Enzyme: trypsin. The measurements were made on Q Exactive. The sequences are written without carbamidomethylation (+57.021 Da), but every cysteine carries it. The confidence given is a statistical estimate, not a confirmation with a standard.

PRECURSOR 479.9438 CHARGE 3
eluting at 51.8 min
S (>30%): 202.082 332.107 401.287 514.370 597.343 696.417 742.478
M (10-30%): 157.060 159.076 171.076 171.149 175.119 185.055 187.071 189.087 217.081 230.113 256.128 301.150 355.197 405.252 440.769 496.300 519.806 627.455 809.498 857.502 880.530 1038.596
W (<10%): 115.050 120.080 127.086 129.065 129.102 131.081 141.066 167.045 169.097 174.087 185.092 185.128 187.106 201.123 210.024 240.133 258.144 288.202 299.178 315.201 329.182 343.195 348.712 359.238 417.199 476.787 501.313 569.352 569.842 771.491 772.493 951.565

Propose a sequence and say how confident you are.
{"SNVVSAALVTHALR": "almost certain"}

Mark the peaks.
internal SA-CO = 131.081; internal SA-H2O = 141.066; internal SA = 159.076; internal VS-H2O = 169.097; a(2) = 174.087; y(1) = 175.119; b(2)-NH3 = 185.055; internal AL = 185.128; internal VS = 187.106; internal VT = 201.123; b(2) = 202.082; internal SAA = 230.113; internal VSA-H2O = 240.133; internal VSA = 258.144; y(2) = 288.202; y(5)²⁺ = 299.178; b(3) = 301.150; internal VSAA = 329.182; internal SAAL = 343.195; y(6)²⁺ = 348.712; y(3) = 359.238; y(7)²⁺ = 405.252; y(8)²⁺ = 440.769; y(4) = 496.300; y(10)²⁺ = 519.806; y(5) = 597.343; y(6) = 696.417; y(7) = 809.498; y(8) = 880.530; y(9) = 951.565; y(10) = 1038.596

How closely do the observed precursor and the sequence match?
From the calculated m/z, 479.9439, an error of -0.3 ppm follows.